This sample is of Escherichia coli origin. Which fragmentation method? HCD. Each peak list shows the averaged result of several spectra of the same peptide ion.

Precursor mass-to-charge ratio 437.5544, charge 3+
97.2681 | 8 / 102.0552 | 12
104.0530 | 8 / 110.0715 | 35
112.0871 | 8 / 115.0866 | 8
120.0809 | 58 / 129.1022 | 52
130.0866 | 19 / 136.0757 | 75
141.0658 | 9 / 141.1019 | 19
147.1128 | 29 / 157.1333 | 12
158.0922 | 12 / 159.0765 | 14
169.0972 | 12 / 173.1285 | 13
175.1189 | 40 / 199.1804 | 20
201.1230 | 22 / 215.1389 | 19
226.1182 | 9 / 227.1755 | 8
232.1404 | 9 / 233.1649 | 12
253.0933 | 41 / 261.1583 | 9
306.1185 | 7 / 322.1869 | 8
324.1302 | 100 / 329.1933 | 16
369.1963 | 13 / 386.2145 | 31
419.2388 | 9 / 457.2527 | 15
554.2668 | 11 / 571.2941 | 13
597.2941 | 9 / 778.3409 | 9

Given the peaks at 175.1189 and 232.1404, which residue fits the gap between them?
For a gap of 57.0215, the match is glycine (G), with residue mass 57.0215.

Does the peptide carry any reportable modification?
Negative.

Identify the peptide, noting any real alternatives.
{"IFSSAAYNAGPGR": "99%"}

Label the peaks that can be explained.
- 136.0757: Imm-Y
- 120.0809: Imm-F
- 175.1189: y1
- 386.2145: y4
- 329.1933: y3
- 457.2527: y5
- 571.2941: y6
- 233.1649: a2
- 158.0922: y1-NH3
- 554.2668: y6-NH3
- 232.1404: y2
- 226.1182: AGP internal
- 261.1583: b2
- 112.0871: Imm-R-NH3

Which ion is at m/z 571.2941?
m/z 571.2941 corresponds to y6, i.e. the last 6 residues (NAGPGR), charge 1+.